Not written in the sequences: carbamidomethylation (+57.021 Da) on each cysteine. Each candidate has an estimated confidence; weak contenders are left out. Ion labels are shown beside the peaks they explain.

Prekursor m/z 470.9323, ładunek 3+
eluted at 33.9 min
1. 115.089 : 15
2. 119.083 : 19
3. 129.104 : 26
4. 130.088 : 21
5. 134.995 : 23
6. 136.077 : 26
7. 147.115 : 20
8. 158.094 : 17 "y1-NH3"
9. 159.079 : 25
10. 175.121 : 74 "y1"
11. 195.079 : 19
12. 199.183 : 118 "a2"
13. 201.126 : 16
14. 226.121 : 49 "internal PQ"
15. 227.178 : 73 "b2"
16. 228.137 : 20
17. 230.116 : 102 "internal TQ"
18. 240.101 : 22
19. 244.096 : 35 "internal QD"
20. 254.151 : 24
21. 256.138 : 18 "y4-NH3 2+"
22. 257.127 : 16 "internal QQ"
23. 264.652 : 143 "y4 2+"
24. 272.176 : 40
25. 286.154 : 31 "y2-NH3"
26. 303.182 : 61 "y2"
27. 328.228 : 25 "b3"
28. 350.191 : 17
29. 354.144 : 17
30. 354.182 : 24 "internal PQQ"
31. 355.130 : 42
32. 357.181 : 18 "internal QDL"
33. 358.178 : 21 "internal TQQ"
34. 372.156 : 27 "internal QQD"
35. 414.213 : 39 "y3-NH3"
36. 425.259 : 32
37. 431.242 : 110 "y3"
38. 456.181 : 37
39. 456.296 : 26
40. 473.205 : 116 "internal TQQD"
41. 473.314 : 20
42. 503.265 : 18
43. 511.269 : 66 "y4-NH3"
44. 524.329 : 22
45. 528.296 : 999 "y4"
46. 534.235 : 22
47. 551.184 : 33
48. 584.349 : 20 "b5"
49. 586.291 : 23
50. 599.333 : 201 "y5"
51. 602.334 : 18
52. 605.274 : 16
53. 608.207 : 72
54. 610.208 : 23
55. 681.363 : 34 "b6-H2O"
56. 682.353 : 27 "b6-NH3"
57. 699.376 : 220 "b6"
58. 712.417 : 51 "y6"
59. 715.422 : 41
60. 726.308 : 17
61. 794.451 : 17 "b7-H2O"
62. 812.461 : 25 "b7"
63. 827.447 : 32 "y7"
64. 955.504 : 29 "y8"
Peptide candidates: {"LITQQDLAPQQR": "high"}
Modifications: none
Calculated monoisotopic mass: 1409.7627 Da
Precursor error: +8.8 ppm
Matched intensity: 78%
Bond coverage: 10 of 11
From protein: Tumor necrosis factor receptor superfamily member 10B (TNFRSF10B, O14763)
Position in protein: 55-66
Observed mass: 1409.775 Da
Order not fixed by the main ion series: none

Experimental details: The sample analysed here came from Homo sapiens. Fragmentation used: HCD.